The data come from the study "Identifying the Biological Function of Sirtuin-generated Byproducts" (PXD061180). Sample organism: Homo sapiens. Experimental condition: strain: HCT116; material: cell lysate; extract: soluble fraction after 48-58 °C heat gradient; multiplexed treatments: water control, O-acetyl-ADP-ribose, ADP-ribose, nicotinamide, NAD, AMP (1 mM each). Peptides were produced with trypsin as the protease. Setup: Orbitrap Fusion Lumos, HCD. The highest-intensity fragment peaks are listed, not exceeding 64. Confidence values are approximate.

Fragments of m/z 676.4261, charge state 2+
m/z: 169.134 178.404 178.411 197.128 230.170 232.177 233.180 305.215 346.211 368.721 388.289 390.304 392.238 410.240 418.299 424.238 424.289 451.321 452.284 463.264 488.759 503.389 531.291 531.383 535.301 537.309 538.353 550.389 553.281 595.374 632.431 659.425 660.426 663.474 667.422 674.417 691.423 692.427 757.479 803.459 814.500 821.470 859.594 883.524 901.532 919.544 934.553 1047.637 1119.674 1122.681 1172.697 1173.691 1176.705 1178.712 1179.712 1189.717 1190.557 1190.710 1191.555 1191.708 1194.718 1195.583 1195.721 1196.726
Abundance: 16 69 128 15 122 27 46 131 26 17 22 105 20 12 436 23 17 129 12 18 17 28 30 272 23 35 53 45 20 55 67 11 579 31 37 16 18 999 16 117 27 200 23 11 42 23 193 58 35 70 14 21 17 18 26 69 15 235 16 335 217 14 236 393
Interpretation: [+304.2071]-LIEPGSK[+304.2071] (prob. 99%)
Modifications: a TMTpro tag on the N-terminus and a TMTpro tag on K7; Calculated monoisotopic mass: 1350.8368 Da; Protein: Switch-associated protein 70 (SWAP70, Q9UH65)
Annotated peaks:
tag ion 305.215
a_1 390.304
b_1 418.299
y_1 451.321
a_2 503.389
b_2 531.383
y_2 538.353
y_3 595.374
a_3 632.431
b_3 660.426
prec-18^2 667.422
y_4-18 674.417
y_4 692.427
b_4 757.479
y_5-18 803.459
b_5 814.500
y_5 821.470
b_6-18 883.524
b_6 901.532
y_6 934.553